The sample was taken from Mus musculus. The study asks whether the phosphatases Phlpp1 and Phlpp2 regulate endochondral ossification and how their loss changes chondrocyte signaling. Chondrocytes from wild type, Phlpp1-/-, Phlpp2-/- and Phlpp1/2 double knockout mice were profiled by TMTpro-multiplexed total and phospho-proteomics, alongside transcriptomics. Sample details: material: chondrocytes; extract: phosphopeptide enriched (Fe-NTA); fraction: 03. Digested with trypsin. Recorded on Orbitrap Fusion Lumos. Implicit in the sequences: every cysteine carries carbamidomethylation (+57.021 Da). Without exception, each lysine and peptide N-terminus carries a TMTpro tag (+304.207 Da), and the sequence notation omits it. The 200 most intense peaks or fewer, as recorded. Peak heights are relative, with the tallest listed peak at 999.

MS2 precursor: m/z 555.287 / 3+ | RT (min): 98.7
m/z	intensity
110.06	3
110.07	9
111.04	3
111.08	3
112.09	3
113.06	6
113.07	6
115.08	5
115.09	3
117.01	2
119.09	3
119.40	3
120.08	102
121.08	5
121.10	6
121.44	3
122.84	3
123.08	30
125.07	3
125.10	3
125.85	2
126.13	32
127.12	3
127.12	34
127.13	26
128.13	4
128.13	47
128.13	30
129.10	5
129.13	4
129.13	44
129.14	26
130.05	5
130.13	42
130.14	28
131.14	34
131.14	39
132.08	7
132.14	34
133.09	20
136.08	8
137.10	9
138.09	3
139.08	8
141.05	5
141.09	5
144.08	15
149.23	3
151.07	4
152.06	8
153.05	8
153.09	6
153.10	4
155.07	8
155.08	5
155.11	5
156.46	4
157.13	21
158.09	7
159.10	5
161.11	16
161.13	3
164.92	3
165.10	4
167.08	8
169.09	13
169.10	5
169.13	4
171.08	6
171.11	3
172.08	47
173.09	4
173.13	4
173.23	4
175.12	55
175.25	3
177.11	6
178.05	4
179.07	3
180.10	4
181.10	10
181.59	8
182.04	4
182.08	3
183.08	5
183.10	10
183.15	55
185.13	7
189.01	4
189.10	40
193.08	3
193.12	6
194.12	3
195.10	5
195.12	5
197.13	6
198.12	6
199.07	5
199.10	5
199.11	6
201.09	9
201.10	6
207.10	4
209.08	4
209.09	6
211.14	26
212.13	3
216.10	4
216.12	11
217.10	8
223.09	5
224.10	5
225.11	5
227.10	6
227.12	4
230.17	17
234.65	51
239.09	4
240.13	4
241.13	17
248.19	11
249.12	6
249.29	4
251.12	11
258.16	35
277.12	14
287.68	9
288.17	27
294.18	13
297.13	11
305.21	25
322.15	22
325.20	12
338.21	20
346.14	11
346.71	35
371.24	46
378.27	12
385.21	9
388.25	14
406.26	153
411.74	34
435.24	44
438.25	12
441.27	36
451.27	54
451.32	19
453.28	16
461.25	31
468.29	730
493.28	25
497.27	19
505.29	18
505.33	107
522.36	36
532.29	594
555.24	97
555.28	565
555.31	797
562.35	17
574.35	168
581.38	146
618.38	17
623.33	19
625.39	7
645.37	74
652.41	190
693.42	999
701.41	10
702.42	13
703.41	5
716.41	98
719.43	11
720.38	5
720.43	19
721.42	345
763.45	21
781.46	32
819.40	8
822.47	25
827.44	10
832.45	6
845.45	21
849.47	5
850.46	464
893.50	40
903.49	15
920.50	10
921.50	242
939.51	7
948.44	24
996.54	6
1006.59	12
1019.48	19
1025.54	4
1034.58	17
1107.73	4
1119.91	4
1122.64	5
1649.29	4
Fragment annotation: 175.12 (y1 +R), 322.15 (y2 +M[Oxidation]), 435.24 (y3 +I), 532.29 (y4 +P), 645.37 (y5 +L), 716.41 (y6 +A), 845.45 (y7 +E), 406.26 (b1 +T), 505.33 (b2 +V), 819.40 (b4 +S[Phospho]F), 948.44 (b5 +E), 1019.48 (b6 +A), 158.09 (y1-NH3), 258.16 (y2-CH4SO), 371.24 (y3-CH4SO), 468.29 (y4-CH4SO), 581.38 (y5-CH4SO), 652.41 (y6-CH4SO), 781.46 (y7-CH4SO), 827.44 (y7-H2O), 574.35 (b3-H3PO4), 721.42 (b4-H3PO4), 850.46 (b5-H3PO4), 921.50 (b6-H3PO4), 1034.58 (b7-H3PO4), 378.27 (a1), 157.13 (internal-AL-CO), 173.09 (internal-EA-CO), 183.08 (internal-EA-H2O), 183.15 (internal-LP-CO), 185.13 (internal-AL), 201.09 (internal-EA), 211.14 (internal-LP), 249.12 (internal-FE-CO), 277.12 (internal-FE), 112.09 (immonium R-NH3), 120.08 (immonium F), 305.21 (intact tag), 126.13 (reporter ion), 127.12 (reporter ion), 127.12 (reporter ion), 127.13 (reporter ion), 128.13 (reporter ion), 128.13 (reporter ion), 128.13 (reporter ion), 129.13 (reporter ion), 129.13 (reporter ion), 129.14 (reporter ion), 130.13 (reporter ion), 130.14 (reporter ion), 131.14 (reporter ion), 131.14 (reporter ion), 132.14 (reporter ion), 121.08 (immonium F isotope)
Possible identities:
1. TVS[Phospho]FEALPIM[Oxidation]R, 99%
Residues the ladder does not order: S3-F4